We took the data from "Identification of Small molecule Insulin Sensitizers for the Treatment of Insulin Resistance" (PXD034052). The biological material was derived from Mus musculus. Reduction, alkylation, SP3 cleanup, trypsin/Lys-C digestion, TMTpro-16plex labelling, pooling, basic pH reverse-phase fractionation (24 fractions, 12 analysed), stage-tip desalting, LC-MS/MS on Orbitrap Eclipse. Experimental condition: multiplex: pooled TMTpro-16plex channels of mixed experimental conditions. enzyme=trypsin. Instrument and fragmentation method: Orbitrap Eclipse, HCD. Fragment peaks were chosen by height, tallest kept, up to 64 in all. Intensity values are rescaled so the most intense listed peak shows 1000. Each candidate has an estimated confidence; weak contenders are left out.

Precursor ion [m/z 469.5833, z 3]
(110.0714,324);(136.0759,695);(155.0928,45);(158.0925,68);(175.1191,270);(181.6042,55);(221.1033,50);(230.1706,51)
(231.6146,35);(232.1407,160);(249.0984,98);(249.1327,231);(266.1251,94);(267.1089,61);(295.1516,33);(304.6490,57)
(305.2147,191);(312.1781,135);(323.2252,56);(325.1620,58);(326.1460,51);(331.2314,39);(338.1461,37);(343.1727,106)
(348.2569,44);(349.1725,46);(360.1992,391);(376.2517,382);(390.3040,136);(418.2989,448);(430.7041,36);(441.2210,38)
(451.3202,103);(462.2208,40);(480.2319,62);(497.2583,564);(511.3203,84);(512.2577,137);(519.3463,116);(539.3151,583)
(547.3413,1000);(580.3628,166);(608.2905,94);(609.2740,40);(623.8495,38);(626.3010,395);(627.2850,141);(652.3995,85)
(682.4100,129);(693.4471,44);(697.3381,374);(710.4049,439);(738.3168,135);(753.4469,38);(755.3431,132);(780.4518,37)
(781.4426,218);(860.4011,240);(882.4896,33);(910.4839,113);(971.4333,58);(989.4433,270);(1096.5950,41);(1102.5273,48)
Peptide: [+304.2071]-LEYAEHQGR
Assignment confidence: 99%
PTMs: a TMTpro tag on the N-terminus | Theoretical neutral mass: 1405.7275 Da | Matched intensity: 73% | Observed mass: 1405.728 Da | Residues whose order the peaks leave open: none
What each peak is:
| m/z | ion |
|---|---|
| 110.0714 | imm H |
| 136.0759 | imm Y |
| 158.0925 | y1-NH3+ |
| 175.1191 | y1+ |
| 232.1407 | y2+ |
| 249.0984 | EH-H2O internal |
| 249.1327 | y4++ |
| 266.1251 | HQ internal |
| 267.1089 | EH internal |
| 304.6490 | y5-H2O++ |
| 305.2147 | cleaved tag |
| 338.1461 | AEH internal |
| 343.1727 | y3-NH3+ |
| 349.1725 | y6++ |
| 360.1992 | y3+ |
| 390.3040 | a1+ |
| 418.2989 | b1+ |
| 430.7041 | y7++ |
| 480.2319 | y4-NH3+ |
| 497.2583 | y4+ |
| 519.3463 | a2+ |
| 547.3413 | b2+ |
| 608.2905 | y5-H2O+ |
| 609.2740 | y5-NH3+ |
| 626.3010 | y5+ |
| 682.4100 | a3+ |
| 697.3381 | y6+ |
| 710.4049 | b3+ |
| 753.4469 | a4+ |
| 781.4426 | b4+ |
| 860.4011 | y7+ |
| 882.4896 | a5+ |
| 910.4839 | b5+ |
| 971.4333 | y8-H2O+ |
| 989.4433 | y8+ |